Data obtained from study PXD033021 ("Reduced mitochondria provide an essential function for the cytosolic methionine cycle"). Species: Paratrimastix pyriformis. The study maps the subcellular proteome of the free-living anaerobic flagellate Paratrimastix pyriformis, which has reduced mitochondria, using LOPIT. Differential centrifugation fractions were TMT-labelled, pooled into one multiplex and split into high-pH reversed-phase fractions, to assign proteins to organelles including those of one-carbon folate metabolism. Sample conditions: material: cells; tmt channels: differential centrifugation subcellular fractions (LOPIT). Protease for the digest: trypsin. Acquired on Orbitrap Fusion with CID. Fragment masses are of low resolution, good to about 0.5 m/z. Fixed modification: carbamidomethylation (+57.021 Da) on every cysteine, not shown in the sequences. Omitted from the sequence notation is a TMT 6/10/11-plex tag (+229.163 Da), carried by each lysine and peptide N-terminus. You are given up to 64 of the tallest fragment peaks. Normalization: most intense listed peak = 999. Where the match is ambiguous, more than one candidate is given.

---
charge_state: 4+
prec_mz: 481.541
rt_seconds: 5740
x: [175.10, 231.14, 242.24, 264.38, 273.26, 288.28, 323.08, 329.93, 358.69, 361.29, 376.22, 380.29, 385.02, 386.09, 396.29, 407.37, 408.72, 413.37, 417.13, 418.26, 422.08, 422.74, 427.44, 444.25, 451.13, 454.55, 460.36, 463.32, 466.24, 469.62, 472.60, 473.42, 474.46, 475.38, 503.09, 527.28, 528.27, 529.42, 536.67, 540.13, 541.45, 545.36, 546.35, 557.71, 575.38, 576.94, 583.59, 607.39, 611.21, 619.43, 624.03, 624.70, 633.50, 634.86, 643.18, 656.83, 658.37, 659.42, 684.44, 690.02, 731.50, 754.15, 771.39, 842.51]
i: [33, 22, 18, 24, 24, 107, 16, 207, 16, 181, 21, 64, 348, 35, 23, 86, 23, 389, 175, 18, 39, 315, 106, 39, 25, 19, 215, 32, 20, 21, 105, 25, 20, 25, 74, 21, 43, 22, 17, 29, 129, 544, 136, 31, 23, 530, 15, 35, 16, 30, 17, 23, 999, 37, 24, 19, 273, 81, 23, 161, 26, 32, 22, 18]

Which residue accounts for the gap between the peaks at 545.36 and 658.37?
The residue mass of leucine or isoleucine (L/I) is 113.08, which matches the gap of 113.01.

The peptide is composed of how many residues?
12 residues in total.

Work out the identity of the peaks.
175.10 is y_1 +R, 288.28 is y_2 +L, 417.13 is y_3 +E, 545.36 is y_4 +Q, 658.37 is y_5 +I, 329.93 is y_5²⁺, 771.39 is y_6 +I, 842.51 is y_7 +A, 427.44 is b_3²⁺ +KEH, 541.45 is b_5²⁺ +LD, 576.94 is b_6²⁺ +A, 385.02 is b_6³⁺, 633.50 is b_7²⁺ +I, 422.74 is b_7³⁺, 690.02 is b_8²⁺ +I, 460.36 is b_8³⁺, 754.15 is b_9²⁺ +Q, 528.27 is y_4-NH3, 418.26 is y_3 iso1, 546.35 is y_4 iso1, 659.42 is y_5 iso1

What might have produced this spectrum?
KEHLDAIIQELR (confidence 0.99)